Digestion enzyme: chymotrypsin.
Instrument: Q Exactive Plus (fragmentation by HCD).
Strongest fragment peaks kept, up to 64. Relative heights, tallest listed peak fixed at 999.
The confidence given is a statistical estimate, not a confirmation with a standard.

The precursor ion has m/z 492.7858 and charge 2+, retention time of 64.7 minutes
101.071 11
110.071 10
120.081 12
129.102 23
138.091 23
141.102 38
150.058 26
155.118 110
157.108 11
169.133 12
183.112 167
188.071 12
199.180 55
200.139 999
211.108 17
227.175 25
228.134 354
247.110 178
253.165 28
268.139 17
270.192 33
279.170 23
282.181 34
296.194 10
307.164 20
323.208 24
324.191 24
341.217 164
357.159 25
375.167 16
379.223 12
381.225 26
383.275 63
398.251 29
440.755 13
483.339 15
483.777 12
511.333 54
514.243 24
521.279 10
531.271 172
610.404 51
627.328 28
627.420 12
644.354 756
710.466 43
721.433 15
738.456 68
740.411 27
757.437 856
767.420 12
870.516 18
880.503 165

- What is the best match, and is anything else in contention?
  NLILRQPM
How sure: 99%

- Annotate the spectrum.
  101.071 = immonium Q; 150.058 = y1+; 199.180 = int LI-CO; 200.139 = a2+; 211.108 = b2-NH3+; 227.175 = int LI; 228.134 = b2+; 247.110 = y2+; 270.192 = int LR; 323.208 = b3-H2O+; 324.191 = b3-NH3+; 341.217 = b3+; 357.159 = y3-H2O+; 375.167 = y3+; 379.223 = y6++; 383.275 = int ILR; 398.251 = int LRQ; 483.777 = precursor-H2O++; 511.333 = int ILRQ; 514.243 = y4-NH3+; 531.271 = y4+; 610.404 = b5+; 627.328 = y5-NH3+; 644.354 = y5+; 710.466 = a6+; 721.433 = b6-NH3+; 738.456 = b6+; 740.411 = y6-NH3+; 757.437 = y6+; 870.516 = y7+

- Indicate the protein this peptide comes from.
  Elongation factor Tu, mitochondrial (TUFM, P49411), residues 410 to 417.

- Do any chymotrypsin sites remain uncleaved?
  Missed after L2 and L4; count 2.

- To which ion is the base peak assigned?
  m/z 200.139 is a2+: the first 2 residues (NL), charge 1+, minus CO.

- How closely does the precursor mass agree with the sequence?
  The theoretical m/z is 492.7866, which gives an error of -1.6 ppm.